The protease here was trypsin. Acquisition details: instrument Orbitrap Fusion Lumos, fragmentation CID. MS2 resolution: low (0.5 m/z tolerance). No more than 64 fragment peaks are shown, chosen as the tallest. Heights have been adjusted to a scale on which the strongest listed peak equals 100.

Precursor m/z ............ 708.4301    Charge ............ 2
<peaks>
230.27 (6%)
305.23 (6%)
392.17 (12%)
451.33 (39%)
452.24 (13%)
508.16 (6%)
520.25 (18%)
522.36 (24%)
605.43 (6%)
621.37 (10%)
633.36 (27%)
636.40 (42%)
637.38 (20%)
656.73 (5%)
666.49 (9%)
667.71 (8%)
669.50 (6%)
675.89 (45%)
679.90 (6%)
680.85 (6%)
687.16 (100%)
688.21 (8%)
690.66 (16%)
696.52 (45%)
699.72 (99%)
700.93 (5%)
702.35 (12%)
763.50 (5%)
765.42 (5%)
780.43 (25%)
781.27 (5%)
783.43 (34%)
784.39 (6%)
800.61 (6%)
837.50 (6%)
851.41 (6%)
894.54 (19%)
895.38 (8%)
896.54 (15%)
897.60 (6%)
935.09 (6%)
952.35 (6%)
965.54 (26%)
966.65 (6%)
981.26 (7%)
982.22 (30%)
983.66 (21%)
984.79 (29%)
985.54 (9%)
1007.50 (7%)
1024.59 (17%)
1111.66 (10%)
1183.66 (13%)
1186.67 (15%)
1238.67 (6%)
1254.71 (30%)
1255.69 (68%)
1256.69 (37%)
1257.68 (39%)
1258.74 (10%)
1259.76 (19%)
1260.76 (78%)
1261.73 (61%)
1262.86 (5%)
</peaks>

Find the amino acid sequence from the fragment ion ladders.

The precursor at m/z 708.4301, charge 2+, has a neutral mass of 1414.846 Da.

y series | from C-terminus | start H2O + H+ (19.018):
y1 451.33: +432.31 = K(+304.21)
y2 522.36: +71.03 = A
y3 636.40: +114.04 = N
y4 783.43: +147.03 = F
y5 896.54: +113.11 = L/I
y6 1024.59: +128.05 = Q
Last y ion to whole peptide (MH+): 391.26 = S with the terminal +304.21

b ladder as read from the N-terminus, with a proton (1.007) as the base:
b1 392.17: +391.16 = S with the terminal +304.21
b2 520.25: +128.08 = Q
b3 633.36: +113.11 = L/I
b4 780.43: +147.07 = F
b5 894.54: +114.11 = N
b6 965.54: +71.00 = A
How far from the last b ion to MH+ minus water? 432.30 = K(+304.21)

For the matched peptide, [TMTpro]-SQLFNAK[TMTpro], the calculated mass is 1414.843 Da. The steps do not tell L from I, so the letters chosen there are not shown by the ladders.

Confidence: secure
What each peak is:
699.72	precursor-H2O++
636.40	y3
451.33	y1
783.43	y4
633.36	b3
965.54	b6
780.43	b4
522.36	y2
637.38	y3 isotope
894.54	b5
520.25	b2
1024.59	y6
896.54	y5
452.24	y1 isotope
392.17	b1
895.38	b5 isotope
1007.50	y6-NH3
784.39	y4 isotope
605.43	a3
897.60	y5 isotope
966.65	b6 isotope
765.42	y4-H2O
781.27	b4 isotope
763.50	b4-NH3